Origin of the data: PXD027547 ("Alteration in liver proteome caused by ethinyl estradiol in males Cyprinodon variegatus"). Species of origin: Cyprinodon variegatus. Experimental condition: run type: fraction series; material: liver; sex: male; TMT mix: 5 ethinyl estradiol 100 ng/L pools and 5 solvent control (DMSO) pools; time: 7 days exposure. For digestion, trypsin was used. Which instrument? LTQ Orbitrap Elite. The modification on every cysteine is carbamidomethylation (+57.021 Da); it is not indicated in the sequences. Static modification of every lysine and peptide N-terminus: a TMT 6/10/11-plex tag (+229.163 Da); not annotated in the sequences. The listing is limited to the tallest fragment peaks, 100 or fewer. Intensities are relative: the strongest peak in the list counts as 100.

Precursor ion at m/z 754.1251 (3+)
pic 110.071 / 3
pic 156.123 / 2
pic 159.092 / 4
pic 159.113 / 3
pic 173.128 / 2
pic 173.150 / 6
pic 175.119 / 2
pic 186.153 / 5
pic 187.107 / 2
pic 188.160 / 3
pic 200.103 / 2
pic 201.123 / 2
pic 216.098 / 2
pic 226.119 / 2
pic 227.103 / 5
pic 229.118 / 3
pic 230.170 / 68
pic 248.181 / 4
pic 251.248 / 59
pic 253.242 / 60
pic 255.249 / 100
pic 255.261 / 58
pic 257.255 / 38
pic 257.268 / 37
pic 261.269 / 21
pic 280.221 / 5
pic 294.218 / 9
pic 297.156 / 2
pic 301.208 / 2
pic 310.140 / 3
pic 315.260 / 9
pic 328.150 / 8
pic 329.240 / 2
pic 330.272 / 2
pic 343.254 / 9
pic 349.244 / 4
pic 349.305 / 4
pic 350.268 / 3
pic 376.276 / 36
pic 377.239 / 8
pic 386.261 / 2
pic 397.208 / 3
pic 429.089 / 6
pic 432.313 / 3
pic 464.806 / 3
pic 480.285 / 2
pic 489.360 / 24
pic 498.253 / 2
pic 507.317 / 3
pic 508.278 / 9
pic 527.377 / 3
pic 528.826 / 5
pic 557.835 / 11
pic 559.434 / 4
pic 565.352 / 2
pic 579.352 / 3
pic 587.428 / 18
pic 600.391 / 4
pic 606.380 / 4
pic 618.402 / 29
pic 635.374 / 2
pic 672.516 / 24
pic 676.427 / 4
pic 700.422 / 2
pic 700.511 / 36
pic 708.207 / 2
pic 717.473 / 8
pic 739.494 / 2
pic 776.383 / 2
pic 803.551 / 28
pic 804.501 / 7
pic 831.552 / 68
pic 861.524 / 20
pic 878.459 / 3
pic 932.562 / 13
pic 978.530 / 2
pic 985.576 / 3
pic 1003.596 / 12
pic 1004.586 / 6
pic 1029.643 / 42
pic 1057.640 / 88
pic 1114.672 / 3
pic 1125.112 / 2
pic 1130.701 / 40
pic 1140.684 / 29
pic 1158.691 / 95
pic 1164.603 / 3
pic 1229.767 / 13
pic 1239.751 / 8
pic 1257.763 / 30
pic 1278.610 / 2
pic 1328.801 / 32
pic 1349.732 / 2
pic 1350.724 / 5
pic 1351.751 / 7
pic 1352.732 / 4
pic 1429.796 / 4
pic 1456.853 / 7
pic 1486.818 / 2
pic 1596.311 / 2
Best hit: KLMPETVAAGSVEIK
Estimated probability: 99%
Modified residues: only the fixed ones; Molecular formula: C93[13C]12H181N20[15N]3O28S; Calculated monoisotopic mass: 2259.3481 Da; Mass error: +2.4 ppm; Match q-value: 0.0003; Organism: Cyprinodon variegatus
Fragment assignments:
ion	m/z
internal-SV-CO	159.11
internal-TV-CO	173.13
internal-SV	187.11
internal-AAG	200.10
internal-TV	201.12
internal-AGS	216.10
internal-PE	227.10
internal-VE	229.12
intact tag	230.17
b1++	294.22
internal-PET-H2O	310.14
internal-PET	328.15
y1	376.28
b4++	464.81
y2	489.36
internal-PETVA	498.25
a1	559.43
b1	587.43
y3-H2O	600.39
y3	618.40
a2	672.52
b9++	700.42
b2	700.51
y4	717.47
a3	803.55
y5	804.50
b3	831.55
y6	861.52
y7	932.56
y8	1003.60
b5	1057.64
a6	1130.70
b6-H2O	1140.68
b6	1158.69
a7	1229.77
b7-H2O	1239.75
b7	1257.76
b8	1328.80
b10	1456.85